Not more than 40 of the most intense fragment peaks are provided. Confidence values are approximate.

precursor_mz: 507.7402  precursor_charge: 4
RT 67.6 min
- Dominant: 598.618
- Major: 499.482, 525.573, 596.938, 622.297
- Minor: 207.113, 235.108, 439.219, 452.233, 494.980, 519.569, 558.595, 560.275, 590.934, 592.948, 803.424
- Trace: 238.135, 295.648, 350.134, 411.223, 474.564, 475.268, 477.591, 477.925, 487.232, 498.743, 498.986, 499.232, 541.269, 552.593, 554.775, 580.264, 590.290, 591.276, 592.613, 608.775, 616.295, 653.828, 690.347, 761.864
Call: YADGVTGRVEFNEDGDRK 90%
Modified residues: none | Chemical formula: C85H130N26O32 | Matched intensity: 50% | Backbone bonds with an ion: 8 of 17 | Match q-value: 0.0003 | Protein match: Glutamate receptor ionotropic, NMDA 1 (Grin1, P35438) | Protein's organism: Mus musculus | Measured neutral mass: 2026.932 Da | Residues whose order the peaks leave open: G7-E13, G15-K18
Explained peaks:
207.113 → a2
235.108 → b2
238.135 → y4^2
295.648 → y5^2
350.134 → b3
474.564 → y12^3
541.269 → y14^3
560.275 → y15^3
590.290 → y5
598.618 → y16^3
622.297 → y17^3
761.864 → y13^2

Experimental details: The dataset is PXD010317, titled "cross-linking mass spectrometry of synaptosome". The specimen is from Mus musculus. Cross-linking mass spectrometry with the MS-cleavable cross-linker DSSO was used to map protein-protein interactions and complex architecture in synaptosome and microsome fractions from mouse hippocampus and cerebellum. Each preparation was fractionated by strong cation exchange and the later, higher-charged fractions were analysed by LC-MS. The sample: run type: fraction series; strain: C57BL/6; material: hippocampus; extract: synaptosome fraction; treatment: DSSO cross-linking; fraction: SCX fraction 18. Enzymatic digestion was performed using trypsin. Fragmentation by CID; spectra measured on LTQ Orbitrap Elite.